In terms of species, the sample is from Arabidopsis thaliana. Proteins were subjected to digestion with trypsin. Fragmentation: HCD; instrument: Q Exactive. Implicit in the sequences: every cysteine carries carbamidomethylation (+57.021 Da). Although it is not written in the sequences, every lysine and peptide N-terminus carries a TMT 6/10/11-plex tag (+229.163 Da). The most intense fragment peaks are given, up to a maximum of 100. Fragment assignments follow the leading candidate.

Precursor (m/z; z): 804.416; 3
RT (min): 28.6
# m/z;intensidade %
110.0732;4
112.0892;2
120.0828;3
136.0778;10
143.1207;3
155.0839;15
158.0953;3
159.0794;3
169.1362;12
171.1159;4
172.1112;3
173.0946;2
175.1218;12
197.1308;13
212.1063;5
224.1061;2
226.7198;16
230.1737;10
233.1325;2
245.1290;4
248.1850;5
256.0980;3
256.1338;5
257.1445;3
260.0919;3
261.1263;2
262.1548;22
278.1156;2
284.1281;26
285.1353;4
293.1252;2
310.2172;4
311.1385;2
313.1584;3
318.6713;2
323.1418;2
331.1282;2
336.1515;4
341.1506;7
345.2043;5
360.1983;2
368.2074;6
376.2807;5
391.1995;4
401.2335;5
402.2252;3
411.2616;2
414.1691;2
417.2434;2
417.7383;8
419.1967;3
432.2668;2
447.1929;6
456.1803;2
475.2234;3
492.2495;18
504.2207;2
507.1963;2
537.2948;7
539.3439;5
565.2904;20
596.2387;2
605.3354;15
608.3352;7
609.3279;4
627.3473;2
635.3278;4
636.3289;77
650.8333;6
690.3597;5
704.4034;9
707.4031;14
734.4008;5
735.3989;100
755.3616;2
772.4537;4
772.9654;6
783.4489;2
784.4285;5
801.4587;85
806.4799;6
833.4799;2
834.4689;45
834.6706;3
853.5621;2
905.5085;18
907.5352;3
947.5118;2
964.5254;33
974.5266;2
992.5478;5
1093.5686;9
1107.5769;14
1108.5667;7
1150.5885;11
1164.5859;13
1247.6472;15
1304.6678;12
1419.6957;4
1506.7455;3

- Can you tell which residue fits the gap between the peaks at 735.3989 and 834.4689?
  The interval measures 99.0700 and matches valine (V), residue mass 99.0684.

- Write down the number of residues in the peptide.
  It has 21 residues.

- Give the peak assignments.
  735.3989 = b5; 801.4587 = y7; 636.3289 = b4; 834.4689 = b6; 964.5254 = y8; 284.1281 = int. PGE; 262.1548 = y2; 565.2904 = b3; 492.2495 = y4; 905.5085 = b7; 605.3354 = y5; 1247.6472 = y11; 155.0839 = int. GP; 1107.5769 = b9; 707.4031 = a5; 197.1308 = int. PV; 1164.5859 = b10; 1304.6678 = y12; 169.1362 = int. PV-CO; 175.1218 = y1; 1150.5885 = y10; 136.0778 = immonium Y; 230.1737 = whole tag; 704.4034 = y6; 1093.5686 = y9; 341.1506 = int. GPGE; 537.2948 = a3; 1108.5667 = b9 isotope; 608.3352 = a4; 447.1929 = int. PGEY; 806.4799 = a6; 992.5478 = b8; 784.4285 = y7-NH3; 212.1063 = int. GPG; 401.2335 = y7++; 345.2043 = b1; 285.1353 = int. PGE isotope; 1419.6957 = y13; 171.1159 = int. AV; 310.2172 = int. PVI; 391.1995 = y3; 245.1290 = y2-NH3; 609.3279 = a4 isotope; 158.0953 = y1-NH3; 143.1207 = int. AV-CO; 260.0919 = int. SDG; 402.2252 = b2; 475.2234 = y4-NH3; 159.0794 = int. AS; 331.1282 = int. ASDG; 783.4489 = y7-H2O; 974.5266 = b8-H2O; 261.1263 = int. YP; 360.1983 = int. YPV; 627.3473 = int. PVITES; 112.0892 = immonium R-NH3; 411.2616 = int. PVIT; 233.1325 = int. YP-CO

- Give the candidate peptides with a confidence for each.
  1) DGYAVVASDGPGEYPVITESR (prob. 99%)

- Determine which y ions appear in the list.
  y1, y2, y3, y4, y5, y6, y7, y8, y9, y10, y11, y12 and y13.

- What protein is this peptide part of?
  Molybdopterin biosynthesis protein CNX1 (CNX1, Q39054), residues 67 to 87 (shared; other genes: 1).